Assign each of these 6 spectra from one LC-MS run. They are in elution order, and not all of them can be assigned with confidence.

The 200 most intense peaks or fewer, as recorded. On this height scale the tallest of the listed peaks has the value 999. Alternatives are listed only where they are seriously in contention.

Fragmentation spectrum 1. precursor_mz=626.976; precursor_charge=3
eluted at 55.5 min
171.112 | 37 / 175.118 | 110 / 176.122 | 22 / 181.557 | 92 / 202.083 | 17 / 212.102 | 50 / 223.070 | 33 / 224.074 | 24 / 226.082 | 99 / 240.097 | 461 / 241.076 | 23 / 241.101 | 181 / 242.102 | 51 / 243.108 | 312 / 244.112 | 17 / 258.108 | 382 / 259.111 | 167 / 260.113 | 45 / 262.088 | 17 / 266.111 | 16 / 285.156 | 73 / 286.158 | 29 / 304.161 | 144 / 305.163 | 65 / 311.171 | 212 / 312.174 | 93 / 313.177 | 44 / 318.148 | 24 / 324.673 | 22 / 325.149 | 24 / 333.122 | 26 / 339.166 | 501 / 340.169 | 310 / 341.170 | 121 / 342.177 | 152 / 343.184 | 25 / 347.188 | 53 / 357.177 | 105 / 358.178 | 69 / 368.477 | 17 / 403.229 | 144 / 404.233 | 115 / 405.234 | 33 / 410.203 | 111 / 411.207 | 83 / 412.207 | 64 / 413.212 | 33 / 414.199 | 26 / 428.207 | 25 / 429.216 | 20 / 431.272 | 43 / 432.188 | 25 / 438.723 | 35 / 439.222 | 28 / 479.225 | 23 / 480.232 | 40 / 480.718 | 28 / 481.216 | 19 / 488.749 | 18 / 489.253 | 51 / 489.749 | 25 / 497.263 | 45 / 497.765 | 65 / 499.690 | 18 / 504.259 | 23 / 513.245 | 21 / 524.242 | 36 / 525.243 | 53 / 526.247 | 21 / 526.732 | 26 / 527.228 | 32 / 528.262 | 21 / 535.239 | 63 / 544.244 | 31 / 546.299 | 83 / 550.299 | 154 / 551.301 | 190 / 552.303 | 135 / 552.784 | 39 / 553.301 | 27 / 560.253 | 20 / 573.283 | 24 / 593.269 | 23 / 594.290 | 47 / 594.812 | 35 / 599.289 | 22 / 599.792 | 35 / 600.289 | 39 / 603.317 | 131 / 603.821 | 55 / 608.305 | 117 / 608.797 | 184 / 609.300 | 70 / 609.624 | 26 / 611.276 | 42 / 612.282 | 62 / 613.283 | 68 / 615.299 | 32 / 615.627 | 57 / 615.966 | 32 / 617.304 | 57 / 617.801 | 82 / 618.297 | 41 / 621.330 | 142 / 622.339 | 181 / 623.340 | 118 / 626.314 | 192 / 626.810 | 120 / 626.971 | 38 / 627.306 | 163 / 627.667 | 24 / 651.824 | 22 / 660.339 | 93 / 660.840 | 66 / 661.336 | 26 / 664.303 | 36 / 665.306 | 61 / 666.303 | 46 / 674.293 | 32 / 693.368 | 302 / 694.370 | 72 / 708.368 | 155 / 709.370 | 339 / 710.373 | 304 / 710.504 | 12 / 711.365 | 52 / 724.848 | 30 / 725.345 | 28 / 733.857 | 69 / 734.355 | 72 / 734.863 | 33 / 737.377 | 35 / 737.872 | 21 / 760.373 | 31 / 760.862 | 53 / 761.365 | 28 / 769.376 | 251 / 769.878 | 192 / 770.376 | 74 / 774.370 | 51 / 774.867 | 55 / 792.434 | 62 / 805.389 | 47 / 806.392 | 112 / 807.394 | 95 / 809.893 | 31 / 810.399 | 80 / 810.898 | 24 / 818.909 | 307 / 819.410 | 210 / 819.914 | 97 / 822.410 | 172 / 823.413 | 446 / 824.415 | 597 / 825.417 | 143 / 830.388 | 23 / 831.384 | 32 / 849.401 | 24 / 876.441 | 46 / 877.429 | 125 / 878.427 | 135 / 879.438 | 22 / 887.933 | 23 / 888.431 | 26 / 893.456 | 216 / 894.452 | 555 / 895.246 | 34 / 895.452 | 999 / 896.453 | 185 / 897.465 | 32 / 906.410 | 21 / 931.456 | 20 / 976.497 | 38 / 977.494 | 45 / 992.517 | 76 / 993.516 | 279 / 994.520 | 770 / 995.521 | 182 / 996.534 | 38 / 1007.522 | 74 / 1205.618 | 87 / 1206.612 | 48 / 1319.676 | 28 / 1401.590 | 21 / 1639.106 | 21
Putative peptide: NQVAM(ox)NPTNTVFDAK(cam)R - 70%
Neutral mass: 1877.906 Da
Peak assignments: 175.118 y1, 431.272 y3, 546.299 y4, 693.368 y5, 347.188 y5++, 792.434 y6, 1007.522 y8, 1205.618 y10, 603.317 y10++, 1319.676 y11, 660.339 y11++, 733.857 y12++, 769.376 y13++, 818.909 y14++, 243.108 b2, 342.177 b3, 560.253 b5, 674.293 b6, 651.824 y11-NH3++, 724.848 y12-H2O++, 737.377 y13-CH4SO++, 760.373 y13-H2O++, 760.862 y13-NH3++, 810.399 y14-NH3++, 226.082 b2-NH3, 325.149 b3-NH3, 626.971 parent+++, 318.148 int VAM(ox), 333.122 int AM(ox)N, 414.199 int PTNT, 432.188 int VAM(ox)N, 176.122 y1 isotope, 244.112 b2 isotope, 343.184 b3 isotope, 603.821 y10++ isotope, 660.840 y11++ isotope, 661.336 y11++ 2nd isotope, 694.370 y5 isotope, 725.345 y12-H2O++ isotope, 734.355 y12++ isotope, 734.863 y12++ 2nd isotope, 761.365 y13-NH3++ isotope, 769.878 y13++ isotope, 770.376 y13++ 2nd isotope, 810.898 y14-NH3++ isotope, 819.410 y14++ isotope, 819.914 y14++ 2nd isotope, 1206.612 y10 isotope

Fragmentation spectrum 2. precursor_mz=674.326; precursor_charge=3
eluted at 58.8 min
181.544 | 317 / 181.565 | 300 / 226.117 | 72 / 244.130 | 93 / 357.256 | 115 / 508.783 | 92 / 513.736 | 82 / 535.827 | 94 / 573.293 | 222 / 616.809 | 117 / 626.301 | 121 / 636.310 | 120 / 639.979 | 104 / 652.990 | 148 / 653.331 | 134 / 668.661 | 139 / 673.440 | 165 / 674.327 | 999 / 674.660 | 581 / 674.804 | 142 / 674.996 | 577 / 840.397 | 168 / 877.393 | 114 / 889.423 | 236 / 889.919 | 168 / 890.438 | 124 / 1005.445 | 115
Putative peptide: DKVSSK(cam)NSLESYAFNM(ox)K - 35%
Neutral mass: 2019.956 Da
Peak assignments: 626.301 y5, 1005.445 y8, 889.423 y15++, 244.130 b2, 508.783 b9++, 573.293 b10++, 616.809 b11++, 226.117 b2-H2O, 668.661 parent-NH3+++, 674.327 parent+++, 674.660 parent+++ isotope, 674.996 parent+++ 2nd isotope, 889.919 y15++ isotope

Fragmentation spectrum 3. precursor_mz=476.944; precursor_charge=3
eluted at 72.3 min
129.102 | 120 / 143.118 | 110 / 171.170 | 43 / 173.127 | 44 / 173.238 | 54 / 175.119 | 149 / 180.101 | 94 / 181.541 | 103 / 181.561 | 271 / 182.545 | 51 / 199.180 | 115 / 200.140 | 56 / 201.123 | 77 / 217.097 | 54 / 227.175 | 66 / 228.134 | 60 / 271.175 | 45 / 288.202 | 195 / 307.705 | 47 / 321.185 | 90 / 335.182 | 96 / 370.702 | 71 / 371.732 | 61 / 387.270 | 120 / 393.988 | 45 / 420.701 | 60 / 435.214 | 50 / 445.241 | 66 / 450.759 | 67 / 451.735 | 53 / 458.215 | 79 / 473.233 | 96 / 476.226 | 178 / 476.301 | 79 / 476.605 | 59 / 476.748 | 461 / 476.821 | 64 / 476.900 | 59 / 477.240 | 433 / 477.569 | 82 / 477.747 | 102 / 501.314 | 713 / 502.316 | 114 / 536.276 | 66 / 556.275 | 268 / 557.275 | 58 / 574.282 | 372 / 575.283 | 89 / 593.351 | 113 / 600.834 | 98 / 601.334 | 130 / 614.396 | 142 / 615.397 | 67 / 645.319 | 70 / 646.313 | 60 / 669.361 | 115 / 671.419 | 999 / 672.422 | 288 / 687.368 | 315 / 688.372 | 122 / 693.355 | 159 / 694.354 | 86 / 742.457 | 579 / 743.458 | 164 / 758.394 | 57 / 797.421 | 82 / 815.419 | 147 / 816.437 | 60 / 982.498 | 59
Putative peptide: TKDAGTIAGLNVLR - 98%
Chemical formula: C61H109N19O20; Species: Mus musculus; Neutral mass: 1427.810 Da
Peak assignments: 175.119 y1, 288.202 y2, 387.270 y3, 501.314 y4, 614.396 y5, 307.705 y5++, 671.419 y6, 742.457 y7, 371.732 y7++, 473.233 b5, 574.282 b6, 687.368 b7, 758.394 b8, 815.419 b9, 271.175 y2-NH3, 556.275 b6-H2O, 669.361 b7-H2O, 335.182 b7-H2O++, 370.702 b8-H2O++, 797.421 b9-H2O, 445.241 a5, 200.140 int LN-CO, 228.134 int LN, 502.316 y4 isotope, 557.275 b6-H2O isotope, 575.283 b6 isotope, 615.397 y5 isotope, 672.422 y6 isotope, 688.372 b7 isotope, 743.458 y7 isotope

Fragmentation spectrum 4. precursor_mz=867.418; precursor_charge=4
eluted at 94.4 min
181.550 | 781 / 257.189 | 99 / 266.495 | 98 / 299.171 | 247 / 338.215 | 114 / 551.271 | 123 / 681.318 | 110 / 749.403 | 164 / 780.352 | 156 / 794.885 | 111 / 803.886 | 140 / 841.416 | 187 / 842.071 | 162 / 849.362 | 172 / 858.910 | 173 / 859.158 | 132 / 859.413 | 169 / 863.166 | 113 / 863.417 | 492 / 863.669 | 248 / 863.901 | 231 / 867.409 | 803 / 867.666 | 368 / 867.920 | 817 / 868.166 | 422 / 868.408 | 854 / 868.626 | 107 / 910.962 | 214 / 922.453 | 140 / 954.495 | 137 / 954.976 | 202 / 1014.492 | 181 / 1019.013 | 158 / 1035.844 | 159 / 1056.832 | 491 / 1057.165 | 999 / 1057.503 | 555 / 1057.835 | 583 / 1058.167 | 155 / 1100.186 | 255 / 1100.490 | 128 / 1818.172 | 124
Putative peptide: (cam)-LQEEM(ox)LQREEAESTLQSFRQDVDNASLAR - 35%
Neutral mass: 3465.643 Da
Peak assignments: 803.886 y14++, 910.962 y16++, 954.495 y17++, 1019.013 y18++, 841.416 y22+++, 1056.832 y27+++, 299.171 b2, 551.271 b8++, 780.352 b12++, 794.885 y14-H2O++, 863.166 parent-NH3++++, 1057.165 y27+++ isotope, 1057.503 y27+++ 2nd isotope, 1057.835 y27+++ 3rd isotope

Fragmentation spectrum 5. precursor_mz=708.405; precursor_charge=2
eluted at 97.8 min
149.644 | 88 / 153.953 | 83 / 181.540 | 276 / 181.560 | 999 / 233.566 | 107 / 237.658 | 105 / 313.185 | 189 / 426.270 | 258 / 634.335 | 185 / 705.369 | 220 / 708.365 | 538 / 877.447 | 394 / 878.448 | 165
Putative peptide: AIQLITAASLVC(cam)R - 90%
Chemical formula: C61H110N18O18S; Species: Mus musculus; Neutral mass: 1414.795 Da
Peak assignments: 634.335 y5, 705.369 y6, 877.447 y8, 313.185 b3, 426.270 b4, 878.448 y8 isotope

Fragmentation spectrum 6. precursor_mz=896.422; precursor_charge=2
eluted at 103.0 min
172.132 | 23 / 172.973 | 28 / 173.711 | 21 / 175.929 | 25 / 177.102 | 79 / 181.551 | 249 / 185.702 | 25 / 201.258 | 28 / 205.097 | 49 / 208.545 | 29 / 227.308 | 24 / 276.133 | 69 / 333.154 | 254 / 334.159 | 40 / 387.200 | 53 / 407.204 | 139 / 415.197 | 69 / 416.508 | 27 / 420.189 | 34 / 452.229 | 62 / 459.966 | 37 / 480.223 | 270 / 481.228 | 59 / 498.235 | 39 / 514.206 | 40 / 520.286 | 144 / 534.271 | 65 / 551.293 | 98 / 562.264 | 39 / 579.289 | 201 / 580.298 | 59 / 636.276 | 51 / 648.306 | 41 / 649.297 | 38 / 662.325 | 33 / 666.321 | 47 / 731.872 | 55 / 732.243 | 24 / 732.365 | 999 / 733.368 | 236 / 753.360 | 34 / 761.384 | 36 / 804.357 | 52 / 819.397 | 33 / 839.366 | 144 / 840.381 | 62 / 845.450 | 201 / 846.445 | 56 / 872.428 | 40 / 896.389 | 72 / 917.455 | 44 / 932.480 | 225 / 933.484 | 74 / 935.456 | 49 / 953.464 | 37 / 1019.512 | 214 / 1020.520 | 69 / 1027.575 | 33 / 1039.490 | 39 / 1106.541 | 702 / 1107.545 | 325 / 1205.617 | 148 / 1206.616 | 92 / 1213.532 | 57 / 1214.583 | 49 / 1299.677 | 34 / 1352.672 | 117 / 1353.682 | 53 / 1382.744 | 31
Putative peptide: GFQFVSSSLP(ox)DIC(cam)YR - 30%
Neutral mass: 1790.829 Da
Peak assignments: 839.366 y6, 1039.490 y8, 1213.532 y10, 205.097 b2, 333.154 b3, 480.223 b4, 579.289 b5, 666.321 b6, 753.360 b7, 840.381 b8, 953.464 b9, 562.264 b5-NH3, 648.306 b6-H2O, 649.297 b6-NH3, 935.456 b9-H2O, 177.102 a2, 452.229 a4, 551.293 a5, 334.159 b3 isotope, 481.228 b4 isotope, 580.298 b5 isotope

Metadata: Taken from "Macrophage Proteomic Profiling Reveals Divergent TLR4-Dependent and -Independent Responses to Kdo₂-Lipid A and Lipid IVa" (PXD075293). The material is from Mus musculus. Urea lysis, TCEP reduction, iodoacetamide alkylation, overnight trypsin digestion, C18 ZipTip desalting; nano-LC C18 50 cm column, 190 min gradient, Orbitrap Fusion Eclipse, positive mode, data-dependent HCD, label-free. Experimental condition: strain: immortalized bone-marrow-derived macrophages (iBMDM); material: cells; genotype: AOAH knockout; treatment: Pam3CSK4 priming then transfected Kdo2-lipid A (double stimulation); time: 6 h priming then 24 h transfection. Proteins were cut into peptides with trypsin. Fragmentation mode: HCD.